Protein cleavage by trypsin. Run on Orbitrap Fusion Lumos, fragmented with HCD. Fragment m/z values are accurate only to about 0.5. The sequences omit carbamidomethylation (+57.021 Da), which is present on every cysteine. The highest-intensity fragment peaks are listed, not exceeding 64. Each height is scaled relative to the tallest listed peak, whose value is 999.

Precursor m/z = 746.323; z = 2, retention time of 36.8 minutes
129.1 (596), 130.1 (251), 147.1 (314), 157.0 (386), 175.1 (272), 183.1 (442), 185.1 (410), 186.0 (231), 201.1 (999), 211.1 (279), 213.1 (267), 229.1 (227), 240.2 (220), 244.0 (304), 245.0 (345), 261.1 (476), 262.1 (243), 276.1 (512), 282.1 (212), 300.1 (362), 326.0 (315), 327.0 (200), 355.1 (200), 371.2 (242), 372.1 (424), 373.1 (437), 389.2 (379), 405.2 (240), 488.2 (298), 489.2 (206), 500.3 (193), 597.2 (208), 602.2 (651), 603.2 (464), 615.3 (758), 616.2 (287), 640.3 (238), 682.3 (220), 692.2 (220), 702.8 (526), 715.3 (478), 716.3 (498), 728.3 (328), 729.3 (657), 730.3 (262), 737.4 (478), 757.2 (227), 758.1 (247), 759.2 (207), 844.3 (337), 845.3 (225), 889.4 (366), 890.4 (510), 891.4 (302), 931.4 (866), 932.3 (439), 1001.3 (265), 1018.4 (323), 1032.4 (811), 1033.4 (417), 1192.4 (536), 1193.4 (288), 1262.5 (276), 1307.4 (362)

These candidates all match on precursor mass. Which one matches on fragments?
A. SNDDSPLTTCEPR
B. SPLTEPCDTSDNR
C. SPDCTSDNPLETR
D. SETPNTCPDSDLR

Which one? C, SPDCTSDNPLETR.

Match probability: 0.99
Explained peaks:
  175.1 y1
  276.1 y2
  405.2 y3
  615.3 y5
  729.3 y6
  844.3 y7
  931.4 y8
  1032.4 y9
  1192.4 y10
  1307.4 y11
  702.8 y12 2+
  185.1 b2
  300.1 b3
  282.1 b3-H2O
  157.0 a2
  597.2 y5-H2O or y10 2+
  737.4 prec-H2O 2+
  616.2 y5 13C
  730.3 y6 13C
  845.3 y7 13C
  932.3 y8 13C
  1033.4 y9 13C
  1193.4 y10 13C